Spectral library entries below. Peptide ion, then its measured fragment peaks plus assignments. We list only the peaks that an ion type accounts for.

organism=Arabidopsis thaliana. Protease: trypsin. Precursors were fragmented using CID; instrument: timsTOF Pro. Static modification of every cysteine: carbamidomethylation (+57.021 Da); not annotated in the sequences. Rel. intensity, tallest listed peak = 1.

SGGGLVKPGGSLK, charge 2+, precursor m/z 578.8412
• mz 259.10 intens 0.03 b4
• mz 344.20 intens 0.25 a5
• mz 347.23 intens 0.01 y3
• mz 354.18 intens 0.04 b5-H2O
• mz 372.19 intens 0.12 b5
• mz 393.24 intens 0.01 y8^2+
• mz 404.26 intens 0.03 y4
• mz 443.27 intens 0.08 y5-H2O
• mz 449.79 intens 0.02 y9^2+
• mz 453.25 intens 0.02 b6-H2O
• mz 461.28 intens 0.05 y5
• mz 471.26 intens 0.16 b6
• mz 526.31 intens 0.02 y12-H2O^2+
• mz 540.32 intens 0.11 y6-H2O
• mz 558.33 intens 0.49 y6
• mz 569.84 intens 0.03 precursor-H2O^2+
• mz 570.34 intens 0.03 precursor-NH3^2+
• mz 599.36 intens 0.03 b7
• mz 668.42 intens 0.04 y7-H2O
• mz 686.43 intens 0.21 y7
• mz 753.44 intens 0.01 b9
• mz 767.50 intens 0.03 y8-H2O
• mz 785.50 intens 0.24 y8
• mz 879.49 intens 0.01 b11-H2O
• mz 897.49 intens 0.03 b11
• mz 898.58 intens 0.02 y9
• mz 955.61 intens 0.08 y10
• mz 1010.60 intens 0.08 b12
• mz 1012.63 intens 0.10 y11
• mz 1069.65 intens 0.12 y12
• mz 1156.69 intens 1.00 precursor
Reliability: very strong, 99%

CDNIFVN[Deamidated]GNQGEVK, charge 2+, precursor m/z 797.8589
• mz 373.09 intens 0.21 b3-NH3
• mz 390.11 intens 0.87 b3
• mz 475.21 intens 0.59 a4
• mz 503.20 intens 0.69 b4
• mz 650.27 intens 0.56 b5
• mz 674.36 intens 0.12 y6
• mz 721.34 intens 0.19 a6
• mz 731.38 intens 0.12 y7
• mz 749.34 intens 0.54 b6
• mz 846.41 intens 1.00 y8
• mz 945.48 intens 0.80 y9
• mz 1092.55 intens 0.55 y10
Reliability: very strong, 99%

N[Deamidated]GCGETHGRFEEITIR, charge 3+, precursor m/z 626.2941
• mz 477.19 intens 0.02 b9-NH3^2+
• mz 485.70 intens 0.01 b9^2+
• mz 623.76 intens 0.01 b11^2+
• mz 629.35 intens 0.05 y10^2+
• mz 679.87 intens 0.09 y11^2+
• mz 744.39 intens 0.04 y12^2+
• mz 881.44 intens 0.08 y15^2+
• mz 907.51 intens 0.03 y7
• mz 1120.63 intens 0.09 y9
• mz 1358.74 intens 0.19 y11
• mz 1544.80 intens 0.29 y13
• mz 1761.86 intens 0.16 y15
• mz 1876.88 intens 1.00 precursor
Reliability: very strong, 99%